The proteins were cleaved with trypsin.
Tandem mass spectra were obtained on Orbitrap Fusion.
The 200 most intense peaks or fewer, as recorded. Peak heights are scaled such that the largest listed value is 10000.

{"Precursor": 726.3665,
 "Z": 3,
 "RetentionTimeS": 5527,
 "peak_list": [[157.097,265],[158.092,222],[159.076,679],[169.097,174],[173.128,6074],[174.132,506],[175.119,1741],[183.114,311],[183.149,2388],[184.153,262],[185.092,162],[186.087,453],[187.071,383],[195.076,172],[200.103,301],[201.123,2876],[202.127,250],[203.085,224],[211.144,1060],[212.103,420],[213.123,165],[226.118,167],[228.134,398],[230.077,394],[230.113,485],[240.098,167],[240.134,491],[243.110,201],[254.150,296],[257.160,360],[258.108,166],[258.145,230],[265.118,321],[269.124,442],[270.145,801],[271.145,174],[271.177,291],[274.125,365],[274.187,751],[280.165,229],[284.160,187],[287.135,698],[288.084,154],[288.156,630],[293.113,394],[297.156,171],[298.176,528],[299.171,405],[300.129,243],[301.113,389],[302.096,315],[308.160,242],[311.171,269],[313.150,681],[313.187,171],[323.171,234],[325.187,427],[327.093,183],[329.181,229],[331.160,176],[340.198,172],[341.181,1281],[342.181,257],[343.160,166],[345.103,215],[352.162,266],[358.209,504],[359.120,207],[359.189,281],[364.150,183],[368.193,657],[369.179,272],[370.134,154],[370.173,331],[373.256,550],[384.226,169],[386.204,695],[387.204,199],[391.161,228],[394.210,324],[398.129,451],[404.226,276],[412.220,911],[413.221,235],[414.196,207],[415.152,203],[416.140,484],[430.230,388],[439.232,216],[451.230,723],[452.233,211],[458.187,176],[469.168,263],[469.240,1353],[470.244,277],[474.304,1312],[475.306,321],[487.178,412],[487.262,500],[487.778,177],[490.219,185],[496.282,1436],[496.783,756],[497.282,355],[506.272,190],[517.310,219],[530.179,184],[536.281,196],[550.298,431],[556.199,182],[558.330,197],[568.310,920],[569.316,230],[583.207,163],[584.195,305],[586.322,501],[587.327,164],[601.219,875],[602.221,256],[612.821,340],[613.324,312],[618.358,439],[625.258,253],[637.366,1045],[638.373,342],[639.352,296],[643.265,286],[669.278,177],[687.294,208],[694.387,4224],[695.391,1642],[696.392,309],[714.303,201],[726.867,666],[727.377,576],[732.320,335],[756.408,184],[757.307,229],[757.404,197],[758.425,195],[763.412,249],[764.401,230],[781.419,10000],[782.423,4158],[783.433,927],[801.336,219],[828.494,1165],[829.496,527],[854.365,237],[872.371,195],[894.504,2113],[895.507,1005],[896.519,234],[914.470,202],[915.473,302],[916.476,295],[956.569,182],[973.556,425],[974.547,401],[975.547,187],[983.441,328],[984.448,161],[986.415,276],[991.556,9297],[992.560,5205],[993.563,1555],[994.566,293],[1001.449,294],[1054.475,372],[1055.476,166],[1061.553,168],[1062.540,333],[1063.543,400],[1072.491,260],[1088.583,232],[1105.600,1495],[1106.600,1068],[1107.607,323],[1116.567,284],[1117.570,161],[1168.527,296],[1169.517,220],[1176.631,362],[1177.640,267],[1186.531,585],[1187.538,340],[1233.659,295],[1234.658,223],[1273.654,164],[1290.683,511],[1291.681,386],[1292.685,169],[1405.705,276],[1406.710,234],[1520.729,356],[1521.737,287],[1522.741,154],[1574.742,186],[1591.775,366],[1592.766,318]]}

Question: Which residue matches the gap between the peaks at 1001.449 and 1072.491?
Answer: With a residue mass of 71.037, alanine (A) matches the gap of 71.042.

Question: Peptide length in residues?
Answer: The peptide has 23 residues.

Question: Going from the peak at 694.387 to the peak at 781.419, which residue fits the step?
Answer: The match is serine (S): gap 87.032, residue mass 87.032.

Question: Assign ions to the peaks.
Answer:
175.12  y(1) +R
274.19  y(2) +V
373.26  y(3) +V
474.30  y(4) +T
637.37  y(5) +Y
694.39  y(6) +G
781.42  y(7) +S
894.50  y(8) +L
991.56  y(9) +P
496.28  y(9)++
1105.60  y(10) +N
1176.63  y(11) +A
1233.66  y(12) +G
1290.68  y(13) +G
1405.71  y(14) +D
1520.73  y(15) +D
1591.78  y(16) +A
201.12  b(2) +TV
288.16  b(3) +S
359.19  b(4) +A
430.23  b(5) +A
586.32  b(7) +GV
1001.45  b(12)
1072.49  b(13) +A
1186.53  b(14) +N
158.09  y(1)-NH3
257.16  y(2)-NH3
763.41  y(7)-H2O
1088.58  y(10)-NH3
1273.65  y(13)-NH3
1574.74  y(16)-NH3
183.11  b(2)-H2O
270.15  b(3)-H2O
341.18  b(4)-H2O
412.22  b(5)-H2O
469.24  b(6)-H2O
568.31  b(7)-H2O
639.35  b(8)-H2O
983.44  b(12)-H2O
1054.48  b(13)-H2O
1168.53  b(14)-H2O
173.13  a(2)
157.10  int(GV)
159.08  int(SA)
183.15  int(PL-CO)
186.09  int(AN)
187.07  int(AD)
200.10  int(AAG)
211.14  int(PL)
212.10  int(NP)
228.13  int(AGV)
230.08  int(DGG)
230.11  int(SAA)
240.13  int(VSA-H2O)
243.11  int(GAN)
258.15  int(VSA)
265.12  int(YT)
280.17  int(PLS-H2O)
287.14  int(SAAG)
288.08  int(DDG)
298.18  int(PLS)
299.17  int(AAGV)
300.13  int(GGAN)
301.11  int(DGGA)
302.10  int(ADD)
325.19  int(NPL)
329.18  int(VSAA)
343.16  int(GVAD)
345.10  int(DDGG)
359.12  int(ADDG)
174.13  a(2) iso1
184.15  int(PL-CO) iso1
202.13  b(2) iso1
413.22  b(5)-H2O iso1
470.24  b(6)-H2O iso1
475.31  y(4) iso1
496.78  y(9)++ iso1
497.28  y(9)++ iso2
569.32  b(7)-H2O iso1
587.33  b(7) iso1
638.37  y(5) iso1
695.39  y(6) iso1
696.39  y(6) iso2
782.42  y(7) iso1
895.51  y(8) iso1
984.45  b(12)-H2O iso1
992.56  y(9) iso1
993.56  y(9) iso2
994.57  y(9) iso3
1055.48  b(13)-H2O iso1
1106.60  y(10) iso1
1107.61  y(10) iso2
1177.64  y(11) iso1
1187.54  b(14) iso1
1234.66  y(12) iso1
1291.68  y(13) iso1
1292.69  y(13) iso2
1406.71  y(14) iso1
1521.74  y(15) iso1
1522.74  y(15) iso2
1592.77  y(16) iso1

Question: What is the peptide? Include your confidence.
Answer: TVSAAGVADDGGANPLSGYTVVR (0.99)

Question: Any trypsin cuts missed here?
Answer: Zero.

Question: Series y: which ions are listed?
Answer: y1, y2, y3, y4, y5, y6, y7, y8, y9, y10, y11, y12, y13, y14, y15 and y16.